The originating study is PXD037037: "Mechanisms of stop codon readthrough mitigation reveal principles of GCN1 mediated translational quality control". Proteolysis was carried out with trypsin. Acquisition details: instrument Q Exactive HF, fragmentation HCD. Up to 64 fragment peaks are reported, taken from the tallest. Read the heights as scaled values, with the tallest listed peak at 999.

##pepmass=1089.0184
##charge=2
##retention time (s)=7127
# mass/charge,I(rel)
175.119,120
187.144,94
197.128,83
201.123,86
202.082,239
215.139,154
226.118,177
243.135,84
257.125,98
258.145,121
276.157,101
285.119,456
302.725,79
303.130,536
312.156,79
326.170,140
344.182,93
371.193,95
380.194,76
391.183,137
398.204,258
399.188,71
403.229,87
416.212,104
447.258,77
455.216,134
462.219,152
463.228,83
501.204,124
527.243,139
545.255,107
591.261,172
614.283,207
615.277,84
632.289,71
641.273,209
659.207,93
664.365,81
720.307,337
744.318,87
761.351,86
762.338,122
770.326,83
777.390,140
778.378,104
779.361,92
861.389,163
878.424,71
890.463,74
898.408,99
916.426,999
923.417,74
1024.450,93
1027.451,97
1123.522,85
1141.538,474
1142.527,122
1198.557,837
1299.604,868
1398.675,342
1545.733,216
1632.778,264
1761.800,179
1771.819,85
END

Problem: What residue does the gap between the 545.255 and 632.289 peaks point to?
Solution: The gap is 87.034, which matches serine (S), residue mass 87.032.

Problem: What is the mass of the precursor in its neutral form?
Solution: The expression (m/z − 1.00728) × 2 evaluates to 2176.022 Da.

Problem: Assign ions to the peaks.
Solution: [(276.157, "y2"), (391.183, "y3"), (462.219, "y4"), (591.261, "y5"), (720.307, "y6"), (916.426, "y8"), (1141.538, "y10"), (1198.557, "y11"), (1299.604, "y12"), (1398.675, "y13"), (1545.733, "y14"), (1632.778, "y15"), (1761.800, "y16"), (202.082, "b2"), (303.130, "b3"), (416.212, "b4"), (545.255, "b5"), (632.289, "b6"), (779.361, "b7"), (878.424, "b8"), (258.145, "y2-18"), (898.408, "y8-18"), (1027.451, "y9-17"), (1123.522, "y10-18"), (285.119, "b3-18"), (398.204, "b4-18"), (399.188, "b4-17"), (527.243, "b5-18"), (614.283, "b6-18"), (761.351, "b7-18"), (762.338, "b7-17"), (861.389, "b8-17"), (187.144, "TL-28 internal"), (197.128, "PV internal"), (201.123, "VT internal"), (215.139, "TL internal"), (226.118, "PQ internal"), (243.135, "LE internal"), (326.170, "PVE internal"), (344.182, "TLE internal"), (380.194, "GPQP internal"), (455.216, "PVEE internal"), (641.273, "PVEEAD internal")]

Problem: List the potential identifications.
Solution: SNTLESFVTGPQPVEEADEK 99%

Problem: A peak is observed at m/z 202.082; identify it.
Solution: m/z 202.082 corresponds to b2, i.e. the first 2 residues (SN), charge 1+.